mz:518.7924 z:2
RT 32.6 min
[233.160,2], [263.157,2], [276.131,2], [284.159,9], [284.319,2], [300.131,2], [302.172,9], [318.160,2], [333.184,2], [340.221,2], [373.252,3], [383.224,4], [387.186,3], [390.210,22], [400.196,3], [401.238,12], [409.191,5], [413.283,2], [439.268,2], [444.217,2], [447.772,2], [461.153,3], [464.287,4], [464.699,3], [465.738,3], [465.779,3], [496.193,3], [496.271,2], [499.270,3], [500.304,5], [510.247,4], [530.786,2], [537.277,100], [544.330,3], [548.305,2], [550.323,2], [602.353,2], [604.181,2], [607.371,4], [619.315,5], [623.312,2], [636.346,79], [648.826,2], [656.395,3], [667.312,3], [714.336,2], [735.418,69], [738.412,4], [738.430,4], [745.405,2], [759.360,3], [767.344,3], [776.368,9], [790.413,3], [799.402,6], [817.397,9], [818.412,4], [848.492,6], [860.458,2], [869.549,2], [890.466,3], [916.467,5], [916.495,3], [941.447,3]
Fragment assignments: 333.184 is y3, 390.210 is y4, 537.277 is y5, 636.346 is y6, 735.418 is y7, 848.492 is y8, 302.172 is b3, 401.238 is b4, 500.304 is b5, 619.315 is y6-NH3, 284.159 is b3-H2O, 383.224 is b4-H2O
Sequence: STIVVFGSAR
Posterior probability: 0.99
Not ruled out: none
PTMs: none; Chemical formula: C46H77N13O14; Monoisotopic mass: 1035.5713 Da; Precursor mass error: -1.0 ppm; Matched intensity: 67%; Bonds covered: 6 of 9; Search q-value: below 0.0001; Taxon: Caulobacter vibrioides; Neutral mass: 1035.570 Da; Stretches of unproven order: S1-T2, S8-R10

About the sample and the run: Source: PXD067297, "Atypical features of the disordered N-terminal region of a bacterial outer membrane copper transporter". organism=Caulobacter vibrioides NA1000. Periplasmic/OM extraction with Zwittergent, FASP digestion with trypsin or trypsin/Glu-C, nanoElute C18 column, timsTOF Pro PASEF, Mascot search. The peptides come from proteins digested with trypsin. The mass spectrometer used for acquisition was timsTOF Pro.